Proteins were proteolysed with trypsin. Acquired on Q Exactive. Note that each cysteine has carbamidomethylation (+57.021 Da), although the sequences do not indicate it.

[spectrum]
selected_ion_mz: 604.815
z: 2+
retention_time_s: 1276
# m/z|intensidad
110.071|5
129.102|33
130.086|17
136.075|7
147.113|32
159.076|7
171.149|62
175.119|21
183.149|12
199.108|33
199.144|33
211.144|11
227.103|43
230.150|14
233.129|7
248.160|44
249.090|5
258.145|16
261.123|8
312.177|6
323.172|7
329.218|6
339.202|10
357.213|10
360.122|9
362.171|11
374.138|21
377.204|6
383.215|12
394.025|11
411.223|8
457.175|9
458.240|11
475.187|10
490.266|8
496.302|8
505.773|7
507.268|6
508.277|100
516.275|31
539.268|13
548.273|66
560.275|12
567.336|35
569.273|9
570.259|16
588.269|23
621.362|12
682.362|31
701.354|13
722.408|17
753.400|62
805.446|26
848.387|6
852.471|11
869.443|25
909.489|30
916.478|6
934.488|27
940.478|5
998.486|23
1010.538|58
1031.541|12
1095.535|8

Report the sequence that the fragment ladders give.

In neutral form, the 2+ precursor at m/z 604.815 has a mass of 1207.615 Da.

y series, read from the C-terminus, starting from water plus a proton (19.018):
y1 147.113: +128.095 = K
y2 248.160: +101.047 = T
y3 411.223: +163.063 = Y
y4 508.277: +97.054 = P
y5 621.362: +113.085 = L/I
y6 722.408: +101.046 = T
y7 869.443: +147.035 = M(+15.99)
y8 998.486: +129.043 = E
y9 1095.535: +97.049 = P
Step from the last y ion to MH+: 113.09 = L/I

Stepping through the b ions from the N-terminus, beginning from a proton (1.007):
b2 211.144: +210.137 = tentatively L/I + P, order unknown
b? 588.269: +377.125 = a gap, not read here
b? 701.354: +113.085 = L/I

Match: IPEM[Oxidation]TLPYTK, calculated mass 1207.616 Da. The masses do not tell L from I, so that choice is not read from the ladders.

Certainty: secure
Annotated peaks: y4 508.277, y9^2 548.273, y2 248.160, y1-H2O 129.102, y1 147.113, y9-CH4SO^2 516.275, y8-CH4SO 934.488, y7-CH4SO 805.446, y7 869.443, b5 588.269, y8 998.486, internal PEM[Oxidation] 374.138, y1-NH3 130.086, y6 722.408, b5-H2O 570.259, y2-H2O 230.150, b6 701.354, y9-H2O^2 539.268, y9-CH4SO 1031.541, a2 183.149, y5 621.362, a5 560.275, internal M[Oxidation]TL 362.171, b2 211.144, internal PEM[Oxidation]T 475.187, y3 411.223, y4-H2O 490.266, y9 1095.535, immonium Y 136.075